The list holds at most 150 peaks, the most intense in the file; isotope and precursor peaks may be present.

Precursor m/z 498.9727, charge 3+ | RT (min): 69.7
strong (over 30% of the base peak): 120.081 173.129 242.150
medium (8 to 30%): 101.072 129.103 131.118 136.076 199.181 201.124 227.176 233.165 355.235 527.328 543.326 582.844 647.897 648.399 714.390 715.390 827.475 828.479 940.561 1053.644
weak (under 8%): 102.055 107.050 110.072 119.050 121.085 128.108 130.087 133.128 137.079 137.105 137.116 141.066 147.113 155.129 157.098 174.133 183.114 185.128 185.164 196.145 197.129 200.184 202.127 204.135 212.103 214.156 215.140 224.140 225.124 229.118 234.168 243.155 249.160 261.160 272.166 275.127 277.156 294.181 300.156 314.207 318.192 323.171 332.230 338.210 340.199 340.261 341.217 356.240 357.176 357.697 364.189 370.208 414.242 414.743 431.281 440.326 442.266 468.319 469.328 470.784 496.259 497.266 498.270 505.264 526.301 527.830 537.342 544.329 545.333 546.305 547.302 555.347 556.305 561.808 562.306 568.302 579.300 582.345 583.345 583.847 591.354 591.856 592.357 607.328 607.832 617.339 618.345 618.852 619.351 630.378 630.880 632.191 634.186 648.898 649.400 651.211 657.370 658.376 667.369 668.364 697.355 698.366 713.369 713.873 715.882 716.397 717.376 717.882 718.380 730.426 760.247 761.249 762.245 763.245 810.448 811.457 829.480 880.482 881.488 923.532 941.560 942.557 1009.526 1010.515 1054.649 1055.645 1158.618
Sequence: TVLQLLLGNPNKGK
Certainty: confident, 99%
Modifications: none
Theoretical neutral mass: 1493.8930 Da
Backbone bonds with an ion: 11 of 13
Protein: Nuclear receptor-interacting protein 1 (NRIP1, P48552)
Residues: 711-724
Organism: Homo sapiens
Order not shown by the fragments: T1-V2, P10-N11
Labelled peaks: 101.07 is imm(Q); 129.10 is y1-H2O; 130.09 is y1-NH3; 147.11 is y1; 173.13 is a2; 174.13 is a2 13C; 183.11 is b2-H2O; 199.18 is int(LL-CO); 200.18 is int(LL-CO) 13C; 201.12 is b2; 202.13 is b2 13C; 204.14 is y2; 212.10 is int(NP); 214.16 is int(LQ-CO); 227.18 is int(LL); 242.15 is int(LQ); 243.16 is int(LQ) 13C; 272.17 is y5++; 314.21 is b3; 332.23 is y3; 340.20 is int(PNK); 340.26 is int(LLL); 341.22 is int(VLQ); 355.24 is int(LQL); 356.24 is int(LQL) 13C; 357.70 is y7++; 414.24 is y8++; 414.74 is y8++ 13C; 442.27 is b4; 468.32 is int(LQLL); 470.78 is y9++; 526.30 is y5-NH3; 527.33 is y10++; 527.83 is y10++ 13C; 537.34 is b5-H2O; 543.33 is y5; 544.33 is y5 13C; 545.33 is y5 13C2; 555.35 is b5; 582.84 is y11-NH3++; 583.35 is y11-NH3++ 13C; 583.85 is y11-NH3++ 13C2; 591.35 is y11++; 591.86 is y11++ 13C; 592.36 is y11++ 13C2; 647.90 is y12++; 648.40 is y12++ 13C; 648.90 is y12++ 13C2; 649.40 is y12++ 13C3; 657.37 is y6; 658.38 is y6 13C; 714.39 is y7; 715.39 is y7 13C; 716.40 is y7 13C2; 810.45 is y8-NH3; 811.46 is y8-NH3 13C; 827.48 is y8; 828.48 is y8 13C; 829.48 is y8 13C2; 923.53 is y9-NH3; 940.56 is y9; 941.56 is y9 13C; 942.56 is y9 13C2; 1053.64 is y10; 1054.65 is y10 13C; 1055.65 is y10 13C2

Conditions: The analysed material came from Homo sapiens. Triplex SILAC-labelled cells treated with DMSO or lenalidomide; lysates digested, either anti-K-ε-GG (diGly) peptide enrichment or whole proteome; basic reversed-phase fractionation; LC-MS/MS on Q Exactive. Sample details: extract: whole proteome; method: triplex SILAC (light/medium/heavy), basic reversed-phase fractionation, Q Exactive; silac mix: light DMSO, medium lenalidomide 1 uM, heavy lenalidomide 10 uM; fraction: 12. The peptides result from digestion with trypsin. The spectra were recorded with HCD fragmentation.